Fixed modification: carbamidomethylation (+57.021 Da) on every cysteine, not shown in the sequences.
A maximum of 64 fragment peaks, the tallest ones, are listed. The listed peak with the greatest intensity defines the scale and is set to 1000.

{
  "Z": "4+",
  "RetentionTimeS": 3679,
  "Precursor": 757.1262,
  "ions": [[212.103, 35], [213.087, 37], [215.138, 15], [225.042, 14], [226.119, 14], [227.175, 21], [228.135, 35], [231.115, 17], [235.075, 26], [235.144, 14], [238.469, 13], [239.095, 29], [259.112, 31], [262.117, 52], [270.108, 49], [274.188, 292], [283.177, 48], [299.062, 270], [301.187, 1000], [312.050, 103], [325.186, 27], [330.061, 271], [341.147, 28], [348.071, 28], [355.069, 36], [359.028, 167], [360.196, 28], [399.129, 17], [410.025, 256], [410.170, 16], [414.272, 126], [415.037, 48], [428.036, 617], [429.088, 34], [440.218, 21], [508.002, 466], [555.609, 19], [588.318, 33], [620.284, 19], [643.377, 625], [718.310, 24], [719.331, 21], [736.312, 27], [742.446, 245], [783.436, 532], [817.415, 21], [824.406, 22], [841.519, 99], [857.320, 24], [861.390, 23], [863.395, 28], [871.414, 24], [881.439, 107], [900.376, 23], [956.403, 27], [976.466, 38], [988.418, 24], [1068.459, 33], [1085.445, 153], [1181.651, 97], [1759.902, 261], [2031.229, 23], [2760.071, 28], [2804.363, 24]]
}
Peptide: LVM(+15.99)SSDSYGEIIGQFNSPDGAVVGATLPGK (90%)
Mods: oxidation on M3
Error: +0.2 ppm
Share of listed intensity explained: 38%
Bond coverage: 10 of 29
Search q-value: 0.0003
Measured neutral mass: 3024.476 Da
Residues whose order the peaks leave open: L1-M3, S4-S7, Y8-G9, I11-S17, P18-A21, G24-T26, P28-K30
Annotated peaks: 228.135 (int GAV); 270.108 (int PDG); 283.177 (y3-H2O); 301.187 (y3); 341.147 (int PDGA); 360.196 (b3); 414.272 (y4); 643.377 (y7); 718.310 (b7-H2O); 736.312 (b7); 742.446 (y8); 841.519 (y9); 956.403 (b9); 1085.445 (b10); 1181.651 (y13); 2804.363 (b28-H2O)

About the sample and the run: Digestion: trypsin.